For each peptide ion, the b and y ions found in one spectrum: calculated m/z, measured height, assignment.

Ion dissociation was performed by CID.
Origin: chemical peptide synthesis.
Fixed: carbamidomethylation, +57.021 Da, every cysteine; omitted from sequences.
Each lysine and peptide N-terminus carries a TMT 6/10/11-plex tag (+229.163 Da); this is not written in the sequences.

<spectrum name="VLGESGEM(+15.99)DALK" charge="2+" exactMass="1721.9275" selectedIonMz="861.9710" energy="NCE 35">
<peak_list>
<pt Mz="1394.703" RelativeIntensity="16" label="y11"/>
<pt Mz="1347.666" RelativeIntensity="13" label="b11"/>
<pt Mz="1281.619" RelativeIntensity="16" label="y10"/>
<pt Mz="1234.582" RelativeIntensity="6" label="b10"/>
<pt Mz="1163.545" RelativeIntensity="55" label="b9"/>
<pt Mz="1095.555" RelativeIntensity="19" label="y8"/>
<pt Mz="1048.518" RelativeIntensity="3" label="b8"/>
<pt Mz="1008.523" RelativeIntensity="6" label="y7"/>
<pt Mz="951.502" RelativeIntensity="3" label="y6"/>
<pt Mz="901.483" RelativeIntensity="19" label="b7"/>
<pt Mz="822.459" RelativeIntensity="26" label="y5"/>
<pt Mz="772.440" RelativeIntensity="3" label="b6"/>
<pt Mz="715.419" RelativeIntensity="16" label="b5"/>
<pt Mz="697.855" RelativeIntensity="6" label="y11^2+"/>
<pt Mz="675.424" RelativeIntensity="13" label="y4"/>
<pt Mz="628.387" RelativeIntensity="45" label="b4"/>
<pt Mz="560.397" RelativeIntensity="100" label="y3"/>
<pt Mz="499.344" RelativeIntensity="6" label="b3"/>
<pt Mz="489.360" RelativeIntensity="10" label="y2"/>
<pt Mz="442.323" RelativeIntensity="26" label="b2"/>
<pt Mz="376.276" RelativeIntensity="26" label="y1"/>
<pt Mz="329.239" RelativeIntensity="26" label="b1"/>
</peak_list>
</spectrum>

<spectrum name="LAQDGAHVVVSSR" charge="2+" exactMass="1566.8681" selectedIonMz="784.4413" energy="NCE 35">
<peak_list>
<pt Mz="1393.764" RelativeIntensity="4" label="b12"/>
<pt Mz="1225.628" RelativeIntensity="27" label="y12"/>
<pt Mz="1219.700" RelativeIntensity="6" label="b10"/>
<pt Mz="1154.591" RelativeIntensity="13" label="y11"/>
<pt Mz="1120.631" RelativeIntensity="10" label="b9"/>
<pt Mz="1026.533" RelativeIntensity="15" label="y10"/>
<pt Mz="1021.563" RelativeIntensity="12" label="b8"/>
<pt Mz="922.494" RelativeIntensity="11" label="b7"/>
<pt Mz="911.506" RelativeIntensity="100" label="y9"/>
<pt Mz="854.484" RelativeIntensity="3" label="y8"/>
<pt Mz="714.398" RelativeIntensity="8" label="b5"/>
<pt Mz="697.385" RelativeIntensity="2" label="b12^2+"/>
<pt Mz="657.377" RelativeIntensity="84" label="b4"/>
<pt Mz="653.869" RelativeIntensity="2" label="b11^2+"/>
<pt Mz="646.388" RelativeIntensity="7" label="y6"/>
<pt Mz="613.318" RelativeIntensity="3" label="y12^2+"/>
<pt Mz="610.353" RelativeIntensity="8" label="b10^2+"/>
<pt Mz="560.819" RelativeIntensity="14" label="b9^2+"/>
<pt Mz="547.320" RelativeIntensity="10" label="y5"/>
<pt Mz="542.350" RelativeIntensity="9" label="b3"/>
<pt Mz="513.770" RelativeIntensity="3" label="y10^2+"/>
<pt Mz="511.285" RelativeIntensity="16" label="b8^2+"/>
<pt Mz="461.751" RelativeIntensity="19" label="b7^2+"/>
<pt Mz="456.257" RelativeIntensity="1" label="y9^2+"/>
<pt Mz="448.251" RelativeIntensity="12" label="y4"/>
<pt Mz="414.291" RelativeIntensity="11" label="b2"/>
<pt Mz="349.183" RelativeIntensity="5" label="y3"/>
<pt Mz="343.254" RelativeIntensity="14" label="b1"/>
</peak_list>
</spectrum>

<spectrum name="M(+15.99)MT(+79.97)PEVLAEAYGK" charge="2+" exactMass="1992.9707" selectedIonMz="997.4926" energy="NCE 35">
<peak_list>
<pt Mz="1618.710" RelativeIntensity="2" label="b12"/>
<pt Mz="1617.780" RelativeIntensity="2" label="y12"/>
<pt Mz="1561.688" RelativeIntensity="1" label="b11"/>
<pt Mz="1398.625" RelativeIntensity="2" label="b10"/>
<pt Mz="1327.588" RelativeIntensity="3" label="b9"/>
<pt Mz="1305.725" RelativeIntensity="100" label="y10"/>
<pt Mz="1208.672" RelativeIntensity="1" label="y9"/>
<pt Mz="1198.545" RelativeIntensity="2" label="b8"/>
<pt Mz="1127.508" RelativeIntensity="3" label="b7"/>
<pt Mz="1079.630" RelativeIntensity="5" label="y8"/>
<pt Mz="1014.424" RelativeIntensity="3" label="b6"/>
<pt Mz="980.561" RelativeIntensity="15" label="y7"/>
<pt Mz="915.355" RelativeIntensity="6" label="b5"/>
<pt Mz="867.477" RelativeIntensity="8" label="y6"/>
<pt Mz="809.393" RelativeIntensity="20" label="y12^2+"/>
<pt Mz="796.440" RelativeIntensity="6" label="y5"/>
<pt Mz="689.260" RelativeIntensity="3" label="b3"/>
<pt Mz="667.398" RelativeIntensity="9" label="y4"/>
<pt Mz="596.361" RelativeIntensity="4" label="y3"/>
<pt Mz="508.246" RelativeIntensity="2" label="b2"/>
<pt Mz="490.784" RelativeIntensity="2" label="y7^2+"/>
<pt Mz="433.297" RelativeIntensity="3" label="y2"/>
<pt Mz="377.206" RelativeIntensity="3" label="b1"/>
<pt Mz="376.276" RelativeIntensity="6" label="y1"/>
</peak_list>
</spectrum>

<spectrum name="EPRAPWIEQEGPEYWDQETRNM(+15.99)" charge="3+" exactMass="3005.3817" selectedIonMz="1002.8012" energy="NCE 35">
<peak_list>
<pt Mz="1541.633" RelativeIntensity="8" label="y12"/>
<pt Mz="1522.785" RelativeIntensity="5" label="b11"/>
<pt Mz="1484.611" RelativeIntensity="3" label="y11"/>
<pt Mz="1465.764" RelativeIntensity="8" label="b10"/>
<pt Mz="1421.175" RelativeIntensity="3" label="b21^2+"/>
<pt Mz="1364.154" RelativeIntensity="3" label="b20^2+"/>
<pt Mz="1336.721" RelativeIntensity="3" label="b9"/>
<pt Mz="1324.595" RelativeIntensity="23" label="y21^2+"/>
<pt Mz="1258.516" RelativeIntensity="10" label="y9"/>
<pt Mz="1235.579" RelativeIntensity="26" label="b18^2+"/>
<pt Mz="1208.662" RelativeIntensity="8" label="b8"/>
<pt Mz="1171.058" RelativeIntensity="8" label="b17^2+"/>
<pt Mz="1107.029" RelativeIntensity="100" label="b16^2+"/>
<pt Mz="1095.452" RelativeIntensity="10" label="y8"/>
<pt Mz="1079.620" RelativeIntensity="5" label="b7"/>
<pt Mz="1049.515" RelativeIntensity="10" label="b15^2+"/>
<pt Mz="966.536" RelativeIntensity="8" label="b6"/>
<pt Mz="956.476" RelativeIntensity="28" label="b14^2+"/>
<pt Mz="909.373" RelativeIntensity="13" label="y7"/>
<pt Mz="874.944" RelativeIntensity="38" label="b13^2+"/>
<pt Mz="810.423" RelativeIntensity="3" label="b12^2+"/>
<pt Mz="794.346" RelativeIntensity="28" label="y6"/>
<pt Mz="761.896" RelativeIntensity="23" label="b11^2+"/>
<pt Mz="742.809" RelativeIntensity="3" label="y11^2+"/>
<pt Mz="733.385" RelativeIntensity="44" label="b10^2+"/>
<pt Mz="668.864" RelativeIntensity="18" label="b9^2+"/>
<pt Mz="666.288" RelativeIntensity="5" label="y5"/>
<pt Mz="612.367" RelativeIntensity="3" label="b3"/>
<pt Mz="604.835" RelativeIntensity="23" label="b8^2+"/>
<pt Mz="540.314" RelativeIntensity="3" label="b7^2+"/>
<pt Mz="537.245" RelativeIntensity="8" label="y4"/>
<pt Mz="483.772" RelativeIntensity="5" label="b6^2+"/>
<pt Mz="359.213" RelativeIntensity="10" label="b1"/>
</peak_list>
</spectrum>

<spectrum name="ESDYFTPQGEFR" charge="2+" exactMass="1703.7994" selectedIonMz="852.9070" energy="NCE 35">
<peak_list>
<pt Mz="1530.695" RelativeIntensity="7" label="b11"/>
<pt Mz="1383.627" RelativeIntensity="24" label="b10"/>
<pt Mz="1346.601" RelativeIntensity="18" label="y11"/>
<pt Mz="1259.569" RelativeIntensity="7" label="y10"/>
<pt Mz="1254.584" RelativeIntensity="3" label="b9"/>
<pt Mz="1197.562" RelativeIntensity="7" label="b8"/>
<pt Mz="1144.542" RelativeIntensity="100" label="y9"/>
<pt Mz="981.479" RelativeIntensity="12" label="y8"/>
<pt Mz="972.451" RelativeIntensity="34" label="b6"/>
<pt Mz="871.404" RelativeIntensity="18" label="b5"/>
<pt Mz="834.410" RelativeIntensity="25" label="y7"/>
<pt Mz="733.363" RelativeIntensity="29" label="y6"/>
<pt Mz="724.335" RelativeIntensity="14" label="b4"/>
<pt Mz="673.804" RelativeIntensity="3" label="y11^2+"/>
<pt Mz="636.310" RelativeIntensity="2" label="y5"/>
<pt Mz="561.272" RelativeIntensity="85" label="b3"/>
<pt Mz="508.251" RelativeIntensity="2" label="y4"/>
<pt Mz="491.243" RelativeIntensity="2" label="y8^2+"/>
<pt Mz="446.245" RelativeIntensity="6" label="b2"/>
<pt Mz="359.213" RelativeIntensity="11" label="b1"/>
<pt Mz="322.187" RelativeIntensity="16" label="y2"/>
</peak_list>
</spectrum>